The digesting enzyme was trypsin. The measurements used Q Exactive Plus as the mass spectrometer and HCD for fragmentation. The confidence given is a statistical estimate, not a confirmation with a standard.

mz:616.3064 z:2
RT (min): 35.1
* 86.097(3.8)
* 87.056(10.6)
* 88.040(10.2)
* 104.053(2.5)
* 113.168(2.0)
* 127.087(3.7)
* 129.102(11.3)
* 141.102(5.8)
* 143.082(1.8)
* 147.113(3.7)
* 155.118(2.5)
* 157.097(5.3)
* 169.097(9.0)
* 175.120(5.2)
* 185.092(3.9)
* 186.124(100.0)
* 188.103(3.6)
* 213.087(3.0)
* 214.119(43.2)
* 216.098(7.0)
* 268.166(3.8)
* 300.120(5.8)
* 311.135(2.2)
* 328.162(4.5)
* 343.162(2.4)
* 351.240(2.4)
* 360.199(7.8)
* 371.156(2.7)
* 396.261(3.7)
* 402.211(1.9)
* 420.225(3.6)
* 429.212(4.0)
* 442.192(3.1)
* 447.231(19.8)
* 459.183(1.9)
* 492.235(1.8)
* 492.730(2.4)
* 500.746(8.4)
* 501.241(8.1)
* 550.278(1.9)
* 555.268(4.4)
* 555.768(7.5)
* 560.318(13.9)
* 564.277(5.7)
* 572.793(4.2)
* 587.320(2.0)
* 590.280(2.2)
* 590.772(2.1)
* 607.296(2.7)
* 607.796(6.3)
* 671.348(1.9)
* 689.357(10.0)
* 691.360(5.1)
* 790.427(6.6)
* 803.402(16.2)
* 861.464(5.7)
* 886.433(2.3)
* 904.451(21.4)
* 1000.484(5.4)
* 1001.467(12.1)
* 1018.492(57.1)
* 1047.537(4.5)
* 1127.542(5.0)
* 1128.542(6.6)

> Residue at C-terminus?
R = arginine.

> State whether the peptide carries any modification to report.
None to report.

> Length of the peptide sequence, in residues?
It has 12 residues.

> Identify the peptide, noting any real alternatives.
NVNTNELSGGAR
Probability correct: 99%

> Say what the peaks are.
86.097: imm(L/I), 87.056: a1, 175.120: y1, 186.124: a2, 188.103: internal-NT-CO, 214.119: b2, 216.098: internal-NT, 311.135: b3-NH3, 328.162: b3, 360.199: y4, 429.212: b4, 447.231: y5, 459.183: internal-NTNE, 500.746: y10-H2O++, 501.241: y10-NH3++, 550.278: y11-H2O++, 560.318: y6, 607.296: p-H2O++, 607.796: p-NH3++, 671.348: y7-H2O, 689.357: y7, 803.402: y8, 886.433: y9-H2O, 904.451: y9, 1000.484: y10-H2O, 1001.467: y10-NH3, 1018.492: y10

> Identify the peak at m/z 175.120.
Peak m/z 175.120 -> y1: the last residue (R), charge 1+.

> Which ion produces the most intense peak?
The peak at m/z 186.124 is a2: the first 2 residues (NV), charge 1+, minus CO.

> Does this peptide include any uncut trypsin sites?
It has none.